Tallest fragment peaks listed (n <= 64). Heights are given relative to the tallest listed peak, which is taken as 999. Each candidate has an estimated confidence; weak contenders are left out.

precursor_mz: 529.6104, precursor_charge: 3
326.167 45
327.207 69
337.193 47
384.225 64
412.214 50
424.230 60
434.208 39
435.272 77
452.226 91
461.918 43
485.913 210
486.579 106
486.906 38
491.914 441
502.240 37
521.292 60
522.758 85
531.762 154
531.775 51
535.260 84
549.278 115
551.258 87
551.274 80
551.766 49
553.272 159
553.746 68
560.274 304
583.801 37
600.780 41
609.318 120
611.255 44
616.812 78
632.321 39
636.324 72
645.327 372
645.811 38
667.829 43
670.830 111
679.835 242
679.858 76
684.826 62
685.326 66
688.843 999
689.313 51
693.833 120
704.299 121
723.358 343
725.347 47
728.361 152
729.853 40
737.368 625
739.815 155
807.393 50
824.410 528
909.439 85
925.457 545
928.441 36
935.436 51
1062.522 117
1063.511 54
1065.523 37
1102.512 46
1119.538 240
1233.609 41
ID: LPSGIGHTTNC(+71.04)FLR [99%]
Formula: C69H111N21O20S | Calculated monoisotopic mass: 1585.8035 Da | Share of listed intensity explained: 65% | Precursor neutral mass: 1585.809 Da
Interpreted peaks: 435.272 -> y(3) +FLR, 609.318 -> y(4) +C(+71.04), 723.358 -> y(5) +N, 824.410 -> y(6) +T, 925.457 -> y(7) +T, 1062.522 -> y(8) +H, 531.762 -> y(8)²⁺, 1119.538 -> y(9) +G, 560.274 -> y(9)²⁺, 616.812 -> y(10)²⁺ +I, 645.327 -> y(11)²⁺ +G, 688.843 -> y(12)²⁺ +S, 737.368 -> y(13)²⁺ +P, 491.914 -> y(13)³⁺, 522.758 -> y(8)-H2O²⁺, 1102.512 -> y(9)-NH3, 636.324 -> y(11)-H2O²⁺, 679.835 -> y(12)-H2O²⁺, 728.361 -> y(13)-H2O²⁺, 549.278 -> int. PSGIGH

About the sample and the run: Sampled organism(s): Homo sapiens. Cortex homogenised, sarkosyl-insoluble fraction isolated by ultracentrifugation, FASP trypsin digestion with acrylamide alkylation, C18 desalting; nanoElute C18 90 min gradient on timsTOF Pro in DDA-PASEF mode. Experimental condition: material: cerebral cortex; clinical group: chronic traumatic encephalopathy; extract: sarkosyl-insoluble fraction. Peptides were generated by digestion with trypsin. Instrument | timsTOF Pro.